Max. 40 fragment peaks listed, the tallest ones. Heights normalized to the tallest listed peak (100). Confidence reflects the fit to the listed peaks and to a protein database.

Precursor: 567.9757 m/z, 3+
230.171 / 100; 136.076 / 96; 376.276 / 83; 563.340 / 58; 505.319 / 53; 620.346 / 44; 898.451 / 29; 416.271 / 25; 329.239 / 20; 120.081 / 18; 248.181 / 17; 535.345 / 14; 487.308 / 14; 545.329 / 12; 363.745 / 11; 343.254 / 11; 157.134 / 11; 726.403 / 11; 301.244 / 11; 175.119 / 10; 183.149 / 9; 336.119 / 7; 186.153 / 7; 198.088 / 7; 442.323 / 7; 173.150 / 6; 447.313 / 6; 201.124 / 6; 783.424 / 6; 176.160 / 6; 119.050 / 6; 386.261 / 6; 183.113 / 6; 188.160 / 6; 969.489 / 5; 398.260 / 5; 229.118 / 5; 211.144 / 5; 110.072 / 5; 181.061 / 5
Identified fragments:
376.28  y(1) +K[TMT6plex]
505.32  y(2) +E
620.35  y(3) +D
329.24  b(1) +[TMT6plex]-V
416.27  b(2) +S
563.34  b(3) +F
726.40  b(4) +Y
783.42  b(5) +G
898.45  b(6) +D
969.49  b(7) +A
487.31  y(2)-H2O
398.26  b(2)-H2O
545.33  b(3)-H2O
301.24  a(1)
535.35  a(3)
201.12  internal LD-CO
229.12  internal LD
336.12  internal YGD
120.08  imm. F
136.08  imm. Y
230.17  cleaved tag
Peptide: [TMT6plex]-VSFYGDALDEK[TMT6plex]
Posterior probability: 0.99
Modified residues: a TMT 6/10/11-plex tag on the N-terminus and a TMT 6/10/11-plex tag on K11
Molecular formula: C72[13C]8H122N14[15N]2O24
Mass error: +1.5 ppm
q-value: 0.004
Precursor neutral mass: 1700.905 Da
Peptide ends: one end was not made by the enzyme
Residues whose order the peaks leave open: none

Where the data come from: Sample: Emiliania huxleyi. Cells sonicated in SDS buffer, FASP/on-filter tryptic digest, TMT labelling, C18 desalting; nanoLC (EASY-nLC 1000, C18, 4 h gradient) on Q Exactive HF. The enzyme used for digestion was trypsin. Setup: Q Exactive HF, HCD.